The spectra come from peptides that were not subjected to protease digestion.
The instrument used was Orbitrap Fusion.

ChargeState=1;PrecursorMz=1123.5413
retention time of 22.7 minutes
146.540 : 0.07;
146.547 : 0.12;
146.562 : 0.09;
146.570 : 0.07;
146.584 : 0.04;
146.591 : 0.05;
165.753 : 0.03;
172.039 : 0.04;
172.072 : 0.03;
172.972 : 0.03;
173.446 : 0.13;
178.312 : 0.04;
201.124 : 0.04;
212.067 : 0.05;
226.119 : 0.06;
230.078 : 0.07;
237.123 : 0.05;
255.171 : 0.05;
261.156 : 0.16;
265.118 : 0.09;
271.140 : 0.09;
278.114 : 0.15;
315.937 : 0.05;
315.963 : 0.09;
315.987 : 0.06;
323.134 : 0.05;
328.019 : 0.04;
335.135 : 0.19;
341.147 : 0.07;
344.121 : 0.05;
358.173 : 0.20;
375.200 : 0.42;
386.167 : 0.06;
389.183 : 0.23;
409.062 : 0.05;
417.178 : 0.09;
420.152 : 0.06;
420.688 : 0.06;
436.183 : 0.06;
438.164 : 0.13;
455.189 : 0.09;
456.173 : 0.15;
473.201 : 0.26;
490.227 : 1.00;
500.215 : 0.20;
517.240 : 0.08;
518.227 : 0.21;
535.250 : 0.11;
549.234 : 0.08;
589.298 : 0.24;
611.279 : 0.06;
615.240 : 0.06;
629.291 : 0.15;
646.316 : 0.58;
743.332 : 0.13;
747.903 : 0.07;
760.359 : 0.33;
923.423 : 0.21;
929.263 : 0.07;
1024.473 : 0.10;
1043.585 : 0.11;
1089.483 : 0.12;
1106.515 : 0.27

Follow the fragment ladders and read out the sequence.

The precursor m/z of 1123.5413 at charge 1+ translates to a neutral mass of 1122.534 Da.

Reading from the C-terminal end, the y series starts at water plus a proton (19.018):
y2 261.156: +242.138 = possibly E + L/I, or K + N (order not shown)
y3 375.200: +114.044 = N
y4 490.227: +115.027 = D
y5 589.298: +99.071 = V
y6 646.316: +57.018 = G
y7 760.359: +114.043 = N
y8 923.423: +163.064 = Y
y9 1024.473: +101.050 = T
From the final y ion to the full peptide (MH+): 99.07 = V

b series from the N-terminal end, starting value H+ (1.007):
b2 201.124: +200.117 = possibly L/I + S, or T + V (order not shown)
b ion 535.250: +334.126 = unidentified residues

Together the steps give VTYNGVDN<gap 242.138>, with each open stretch written as its mass.

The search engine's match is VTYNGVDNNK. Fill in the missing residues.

- NK: calculated 242.138, observed 242.138
Its calculated mass is 1122.531 Da, and the precursor gives 1122.534.

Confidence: 99%
Assigned peaks:
internal NG 172.072
b2 201.124
internal DN 230.078
internal TY-CO 237.123
y2 261.156
internal TY 265.118
internal NGV 271.140
internal YN 278.114
internal YNG 335.135
internal DNN 344.121
y3 375.200
internal NGVD 386.167
internal TYNG 436.183
y4 490.227
b5-H2O 517.240
b5-NH3 518.227
b5 535.250
y5 589.298
y6-NH3 629.291
y6 646.316
y7-NH3 743.332
y7 760.359
y8 923.423
y9 1024.473
precursor-NH3 1106.515